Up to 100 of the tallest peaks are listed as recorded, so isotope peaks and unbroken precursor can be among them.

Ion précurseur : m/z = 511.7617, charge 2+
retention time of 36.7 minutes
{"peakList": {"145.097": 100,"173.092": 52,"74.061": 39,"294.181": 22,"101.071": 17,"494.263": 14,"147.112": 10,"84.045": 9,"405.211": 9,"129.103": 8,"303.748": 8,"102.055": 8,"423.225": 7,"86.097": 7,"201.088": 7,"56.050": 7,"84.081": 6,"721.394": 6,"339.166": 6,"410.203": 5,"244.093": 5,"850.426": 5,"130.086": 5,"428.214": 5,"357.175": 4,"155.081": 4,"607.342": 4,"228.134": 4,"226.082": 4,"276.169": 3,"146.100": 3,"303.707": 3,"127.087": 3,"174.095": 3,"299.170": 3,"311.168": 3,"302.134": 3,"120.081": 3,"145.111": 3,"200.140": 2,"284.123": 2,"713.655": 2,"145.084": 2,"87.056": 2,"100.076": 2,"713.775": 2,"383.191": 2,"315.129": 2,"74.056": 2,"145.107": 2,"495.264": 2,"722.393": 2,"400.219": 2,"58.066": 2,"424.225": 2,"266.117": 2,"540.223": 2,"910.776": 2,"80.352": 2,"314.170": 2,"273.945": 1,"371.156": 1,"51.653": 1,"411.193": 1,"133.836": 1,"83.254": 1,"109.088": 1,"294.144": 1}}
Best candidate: TAENLAEFK (confidence 99%)
Modifications: none; Theoretical neutral mass: 1021.5080 Da; Mass error: +0.8 ppm; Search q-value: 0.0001; Precursor neutral mass: 1021.509 Da
Peak labels: 74.061 a1, 84.045 imm. E-H2O, 84.081 imm. K-NH3, 86.097 imm. L/I, 87.056 imm. N, 102.055 imm. E, 120.081 imm. F, 129.103 y1-H2O, 130.086 y1-NH3, 145.097 a2, 146.100 a2 13C, 147.112 y1, 155.081 b2-H2O, 173.092 b2, 174.095 b2 13C, 200.140 int NL-CO, 201.088 int AE, 226.082 int EN-H2O, 228.134 int NL, 244.093 int EN, 276.169 y2-H2O, 284.123 b3-H2O, 294.181 y2, 299.170 int NLA, 302.134 b3, 314.170 int LAE, 315.129 int AEN, 339.166 int ENL-H2O, 357.175 int ENL, 405.211 y3-H2O, 423.225 y3, 424.225 y3 13C, 428.214 int AENL, 494.263 y4, 495.264 y4 13C, 607.342 y5, 721.394 y6, 722.393 y6 13C, 850.426 y7

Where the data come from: organism=Fructobacillus tropaeoli. The sample: strain: CRL 2034; material: cell-free extract; medium: MRSf; time: 24 h growth; extract: size-exclusion chromatography selenium peak fraction, trypsin digest. Protein cleavage by trypsin. Acquisition details: instrument Q Exactive HF, fragmentation HCD.